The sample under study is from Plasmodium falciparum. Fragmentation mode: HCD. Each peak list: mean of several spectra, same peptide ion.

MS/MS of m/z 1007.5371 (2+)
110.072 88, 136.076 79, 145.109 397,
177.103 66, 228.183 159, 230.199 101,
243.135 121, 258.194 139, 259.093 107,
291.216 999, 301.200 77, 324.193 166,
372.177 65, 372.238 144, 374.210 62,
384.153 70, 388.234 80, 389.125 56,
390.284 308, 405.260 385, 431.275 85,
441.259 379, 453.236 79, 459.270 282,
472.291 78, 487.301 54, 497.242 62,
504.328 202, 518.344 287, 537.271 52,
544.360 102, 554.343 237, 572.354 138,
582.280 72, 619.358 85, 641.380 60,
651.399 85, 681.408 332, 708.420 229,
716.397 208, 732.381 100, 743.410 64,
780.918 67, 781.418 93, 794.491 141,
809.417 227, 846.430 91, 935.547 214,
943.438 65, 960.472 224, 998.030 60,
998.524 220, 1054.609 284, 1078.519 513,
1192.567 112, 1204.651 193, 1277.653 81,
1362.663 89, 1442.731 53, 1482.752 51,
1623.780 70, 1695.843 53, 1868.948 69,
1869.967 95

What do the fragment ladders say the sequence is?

Precursor (2+) at m/z 1007.5371: neutral mass 2013.060 Da.

Here is the y series, read from the C-terminus and starting from water plus a proton (19.018):
y1 291.216: +272.198 = K(+144.10)
y2 405.260: +114.044 = N
y3 518.344: +113.084 = L/I
y4 681.408: +163.064 = Y
y5 794.491: +113.083 = L/I
y7 1054.609: +260.118 = possibly L/I + M(+15.99), or P + Y (order not shown)
y? 1442.731: +388.122 = residues not identified by this step
From the last y ion to the intact peptide (MH+): 571.34 = residues not identified by this step

b series, read from the N-terminus, starting from a proton (1.007):
b1 258.194: +257.187 = L/I with the terminal +144.10
b2 372.238: +114.044 = N
b3 459.270: +87.032 = S
b4 572.354: +113.084 = L/I
b? 732.381: +160.027 = possibly C + G (order not shown)
b? 846.430: +114.049 = N
b? 960.472: +114.042 = N

The steps fix (+144.10)-LNSL[gap 160.027]NN[gap 260.118]LYLNK(+144.10), where a mass stands for residues that they leave open. Mass does not tell L from I, so L stands for either.

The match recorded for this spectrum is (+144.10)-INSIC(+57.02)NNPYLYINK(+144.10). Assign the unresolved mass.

C(+57.02) accounts for the 160.027 gap (calc. 160.031).
PY accounts for the 260.118 gap (calc. 260.116).
Whole peptide: calculated 2013.060 Da, measured 2013.060.

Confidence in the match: 99%
Fragment matches:
immonium Y: 136.076
tag ion: 145.109
a1: 230.199
b1: 258.194
y1: 291.216
b2: 372.238
int(PYL): 374.210
y2-17: 388.234
int(C(+57.02)NN): 389.125
y2: 405.260
a3: 431.275
b3-18: 441.259
b3: 459.270
y3: 518.344
int(PYLY): 537.271
a4: 544.360
b4-18: 554.343
b4: 572.354
y4: 681.408
b5: 732.381
y5: 794.491
b6: 846.430
b7-17: 943.438
b7: 960.472
y7: 1054.609
y10: 1442.731